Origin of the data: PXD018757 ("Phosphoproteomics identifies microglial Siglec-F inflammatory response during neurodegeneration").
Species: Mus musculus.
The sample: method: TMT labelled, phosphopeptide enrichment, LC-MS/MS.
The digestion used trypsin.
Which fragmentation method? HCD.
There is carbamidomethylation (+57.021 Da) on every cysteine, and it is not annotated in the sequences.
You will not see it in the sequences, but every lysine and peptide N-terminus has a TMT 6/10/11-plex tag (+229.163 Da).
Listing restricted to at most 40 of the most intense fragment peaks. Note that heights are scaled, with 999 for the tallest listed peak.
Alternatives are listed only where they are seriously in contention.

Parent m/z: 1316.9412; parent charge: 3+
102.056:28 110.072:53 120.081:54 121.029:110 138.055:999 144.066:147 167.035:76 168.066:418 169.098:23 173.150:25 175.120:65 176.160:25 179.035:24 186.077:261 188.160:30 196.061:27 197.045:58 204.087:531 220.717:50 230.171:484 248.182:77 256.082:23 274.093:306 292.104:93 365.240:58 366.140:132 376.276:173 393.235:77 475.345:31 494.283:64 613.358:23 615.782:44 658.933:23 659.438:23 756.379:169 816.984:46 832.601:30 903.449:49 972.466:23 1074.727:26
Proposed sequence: YTFDFS[Phospho]EEEDDDAAAADDSNDLEELKVK, probability 0.85
Theoretical neutral mass: 3947.7970 Da | Cleavages seen: 10 of 27 | Measured neutral mass: 3947.802 Da | Residues whose order the peaks leave open: F3-D4, S6-D18, S19-D21, L22-E23, E24-L25
Ion assignments:
230.17: cleaved tag
376.28: y1
756.38: b4
393.24: b1
494.28: b2
365.24: a1
120.08: imm. F
903.45: b5
816.98: y10^2+
475.35: y2
832.60: y3
102.06: imm. E
1074.73: y5
972.47: b6-H3PO4
613.36: a3
659.44: y7^2+ 13C
658.93: y7^2+